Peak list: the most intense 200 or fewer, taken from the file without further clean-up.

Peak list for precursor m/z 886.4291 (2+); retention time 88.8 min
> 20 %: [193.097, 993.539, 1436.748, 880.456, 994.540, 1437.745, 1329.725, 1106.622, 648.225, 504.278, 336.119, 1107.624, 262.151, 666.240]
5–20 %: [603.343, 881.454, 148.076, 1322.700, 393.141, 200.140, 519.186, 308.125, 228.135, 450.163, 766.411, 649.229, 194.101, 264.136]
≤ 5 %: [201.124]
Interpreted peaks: 193.10 a1; 194.10 a1 isotope; 200.14 int(IN-CO); 228.14 int(IN); 262.15 y2; 308.13 a2; 336.12 b2; 393.14 b3; 450.16 b4; 504.28 y4; 519.19 b5-H2O; 603.34 y5; 648.23 b6-H2O; 649.23 b6-H2O isotope; 666.24 b6; 766.41 y6; 880.46 y7; 881.45 y7 isotope; 993.54 y8; 994.54 y8 isotope; 1106.62 y9; 1107.62 y9 isotope; 1322.70 y11; 1436.75 y13; 1437.75 y13 isotope
Interpretation: (+57.02)-YDGGSEIINYVLESR (70%)
Precursor neutral mass: 1770.844 Da

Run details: The sample originates from Mus musculus. The study examines homozygous knock-in mice carrying the myofibrillar myopathy-associated filamin C p.W2711X truncation to uncover mechanisms of sarcomeric lesion formation. Type I and type II fibers were laser-microdissected from soleus muscle of homozygous and wild-type mice and compared by label-free spectral-counting proteomics. The sample: material: soleus muscle fiber sarcoplasm, laser-microdissected; extract: tryptic digest. Protein cleavage by trypsin. The instrument in this experiment was Q Exactive.